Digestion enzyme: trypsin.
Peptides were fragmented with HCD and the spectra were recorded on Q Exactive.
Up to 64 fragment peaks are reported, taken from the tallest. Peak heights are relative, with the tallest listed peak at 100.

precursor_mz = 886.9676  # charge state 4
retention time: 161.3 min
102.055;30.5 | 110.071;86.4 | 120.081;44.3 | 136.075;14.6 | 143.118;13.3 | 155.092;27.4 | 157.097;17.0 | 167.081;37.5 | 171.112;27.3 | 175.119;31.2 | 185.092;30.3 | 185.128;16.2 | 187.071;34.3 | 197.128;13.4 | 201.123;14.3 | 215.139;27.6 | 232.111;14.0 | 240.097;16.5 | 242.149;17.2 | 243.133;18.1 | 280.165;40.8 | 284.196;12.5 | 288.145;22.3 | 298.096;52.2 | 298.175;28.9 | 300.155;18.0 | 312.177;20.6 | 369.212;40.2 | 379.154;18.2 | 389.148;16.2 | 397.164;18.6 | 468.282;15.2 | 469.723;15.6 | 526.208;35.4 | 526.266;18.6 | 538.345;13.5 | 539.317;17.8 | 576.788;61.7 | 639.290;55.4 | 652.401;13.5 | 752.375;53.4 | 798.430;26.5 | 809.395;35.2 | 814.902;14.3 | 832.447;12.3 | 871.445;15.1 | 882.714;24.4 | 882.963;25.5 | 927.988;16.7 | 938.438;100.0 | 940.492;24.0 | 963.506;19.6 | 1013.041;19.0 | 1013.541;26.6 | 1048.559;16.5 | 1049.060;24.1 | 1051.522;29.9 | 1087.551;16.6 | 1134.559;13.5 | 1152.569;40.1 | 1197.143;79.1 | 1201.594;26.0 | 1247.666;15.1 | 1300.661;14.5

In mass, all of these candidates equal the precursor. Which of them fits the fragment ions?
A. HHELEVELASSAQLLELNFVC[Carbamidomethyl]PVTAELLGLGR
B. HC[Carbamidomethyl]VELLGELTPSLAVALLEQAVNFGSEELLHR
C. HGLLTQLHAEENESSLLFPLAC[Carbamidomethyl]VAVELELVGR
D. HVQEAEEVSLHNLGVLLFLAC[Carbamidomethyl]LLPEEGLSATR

Pick B, HC[Carbamidomethyl]VELLGELTPSLAVALLEQAVNFGSEELLHR. Matched b and y ions per candidate: 2 for A, 28 for B, 1 for C and 1 for D.

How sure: 99%
Assigned peaks:
imm(E) 102.055
imm(H) 110.071
imm(F) 120.081
int(LG-CO) 143.118
int(PS-CO) 157.097
int(PS-H2O) 167.081
int(LG) 171.112
y1 175.119
int(PS) 185.092
int(LA) 185.128
int(GE) 187.071
int(LT-H2O) 197.128
int(SL) 201.123
int(LT) 215.139
int(AVA) 242.149
int(EL) 243.133
int(PSL-H2O) 280.165
int(LLG) 284.196
b2 298.096
int(PSL) 298.175
int(LGE) 300.155
y2 312.177
int(PSLA) 369.212
b3-H2O 379.154
int(C[Carbamidomethyl]VE) 389.148
b3 397.164
int(PSLAV) 468.282
b8^2 469.723
b4 526.208
b9^2 526.266
y4 538.345
int(PSLAVA) 539.317
b10^2 576.788
b5 639.290
b6 752.375
y22^3 798.430
b7 809.395
y14^2 814.902
y15^2 871.445
parent-NH3^4 882.714
parent-NH3^4 iso1 882.963
y16^2 927.988
b8 938.438
y8 940.492
y17^2 963.506
y18^2 1013.041
y18^2 iso1 1013.541
y19^2 1048.559
y19^2 iso1 1049.060
b9 1051.522
y9 1087.551
b10-H2O 1134.559
b10 1152.569
y22^2 1197.143
y10 1201.594
y23^2 1247.666
y11 1300.661